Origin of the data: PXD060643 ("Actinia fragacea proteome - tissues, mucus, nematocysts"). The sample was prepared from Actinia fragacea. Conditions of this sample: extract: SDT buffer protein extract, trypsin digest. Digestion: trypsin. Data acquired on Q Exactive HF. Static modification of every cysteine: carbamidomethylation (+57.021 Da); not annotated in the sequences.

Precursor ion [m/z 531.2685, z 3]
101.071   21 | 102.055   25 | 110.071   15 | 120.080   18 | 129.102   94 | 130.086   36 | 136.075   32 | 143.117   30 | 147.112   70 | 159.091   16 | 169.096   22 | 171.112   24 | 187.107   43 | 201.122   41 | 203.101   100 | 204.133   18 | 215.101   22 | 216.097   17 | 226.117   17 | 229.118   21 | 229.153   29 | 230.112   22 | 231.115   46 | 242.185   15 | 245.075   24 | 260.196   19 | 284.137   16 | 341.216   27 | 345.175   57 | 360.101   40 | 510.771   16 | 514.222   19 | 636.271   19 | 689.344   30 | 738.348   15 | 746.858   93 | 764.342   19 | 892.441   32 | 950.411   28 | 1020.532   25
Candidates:
1. VDDEIKKDEEMIK 99%
Calculated mass: 1590.7811 Da
Error: +1.6 ppm
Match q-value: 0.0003
From protein: Uncharacterized protein LOC116306425 isoform X1 (LOC116306425, A0A6P8IYU9)
Location: 733-745
Interpreted peaks: 147.112 -> y1, 260.196 -> y2, 764.342 -> y6, 892.441 -> y7, 1020.532 -> y8, 510.771 -> y8++, 689.344 -> y11++, 746.858 -> y12++, 215.101 -> b2, 129.102 -> y1-H2O, 130.086 -> y1-NH3, 242.185 -> y2-H2O, 738.348 -> y12-NH3++, 187.107 -> a2, 360.101 -> int DDE, 102.055 -> imm. E